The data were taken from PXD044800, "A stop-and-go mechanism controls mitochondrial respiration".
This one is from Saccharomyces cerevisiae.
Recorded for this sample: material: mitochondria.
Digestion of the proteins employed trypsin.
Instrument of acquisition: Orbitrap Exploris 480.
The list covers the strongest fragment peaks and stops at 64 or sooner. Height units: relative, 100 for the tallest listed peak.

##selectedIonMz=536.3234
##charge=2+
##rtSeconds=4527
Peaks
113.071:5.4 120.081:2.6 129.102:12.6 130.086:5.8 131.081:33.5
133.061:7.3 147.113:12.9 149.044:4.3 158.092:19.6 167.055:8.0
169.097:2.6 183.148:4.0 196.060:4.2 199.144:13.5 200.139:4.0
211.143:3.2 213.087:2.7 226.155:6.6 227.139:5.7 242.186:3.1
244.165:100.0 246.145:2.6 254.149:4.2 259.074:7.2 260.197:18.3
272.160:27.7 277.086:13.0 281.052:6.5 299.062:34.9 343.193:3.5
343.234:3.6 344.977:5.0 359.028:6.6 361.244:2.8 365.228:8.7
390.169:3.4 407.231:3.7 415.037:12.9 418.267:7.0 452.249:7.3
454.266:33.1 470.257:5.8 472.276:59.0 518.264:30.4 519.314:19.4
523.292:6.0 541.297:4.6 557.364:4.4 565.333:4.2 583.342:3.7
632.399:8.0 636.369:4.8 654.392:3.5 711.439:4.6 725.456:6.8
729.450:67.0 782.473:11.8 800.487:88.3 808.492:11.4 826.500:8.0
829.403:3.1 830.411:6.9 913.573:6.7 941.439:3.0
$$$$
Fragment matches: 147.113 y1; 260.197 y2; 361.244 y3; 418.267 y4; 519.314 y5; 632.399 y6; 729.450 y7; 365.228 y7^2+; 800.487 y8; 913.573 y9; 272.160 b2; 129.102 y1-H2O; 130.086 y1-NH3; 242.186 y2-H2O; 343.234 y3-H2O; 711.439 y7-H2O; 782.473 y8-H2O; 254.149 b2-H2O; 636.369 b6-H2O; 131.081 a1; 244.165 a2; 169.097 internal-AP; 183.148 internal-PI-CO; 211.143 internal-PI; 583.342 internal-PITGTI
Proposed peptide: (+57.02)-TIAPITGTIK, 75% / something unlisted, 25%
Precursor neutral mass: 1070.632 Da